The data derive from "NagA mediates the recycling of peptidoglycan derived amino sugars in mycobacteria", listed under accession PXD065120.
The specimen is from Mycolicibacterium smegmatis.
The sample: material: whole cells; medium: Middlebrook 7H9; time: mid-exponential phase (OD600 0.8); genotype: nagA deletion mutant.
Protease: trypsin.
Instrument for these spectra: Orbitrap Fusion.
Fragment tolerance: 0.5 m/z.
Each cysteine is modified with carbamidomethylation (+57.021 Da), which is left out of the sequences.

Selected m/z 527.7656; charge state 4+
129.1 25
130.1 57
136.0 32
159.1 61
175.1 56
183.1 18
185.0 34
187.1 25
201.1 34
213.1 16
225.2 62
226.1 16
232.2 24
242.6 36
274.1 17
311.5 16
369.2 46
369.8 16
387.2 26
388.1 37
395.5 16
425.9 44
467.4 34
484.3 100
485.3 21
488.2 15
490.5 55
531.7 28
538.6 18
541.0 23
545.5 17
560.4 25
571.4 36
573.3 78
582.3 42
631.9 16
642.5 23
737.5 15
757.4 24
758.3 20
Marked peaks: 136.0: imm(Y), 175.1: y1, 225.2: b2, 242.6: y4 2+, 274.1: y2, 369.2: b6 2+, 387.2: y3, 388.1: b3, 425.9: b7 2+, 484.3: y4, 490.5: b8 2+, 531.7: b9-H2O 2+, 541.0: b9 2+, 571.4: y5, 582.3: b10-H2O 2+, 631.9: b11-H2O 2+, 642.5: y6, 737.5: b6, 757.4: y7
Interpretation: SHYPHDIETTVADASPLVR (99%)
Formula: C92H142N26O31 | Calculated mass: 2107.0334 Da | Error: -0.1 ppm | Backbone bonds with an ion: 13 of 18 | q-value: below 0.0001 | Species: Mycolicibacterium smegmatis | Order not fixed by the main ion series: S1-H2, P4-D6, T10-A12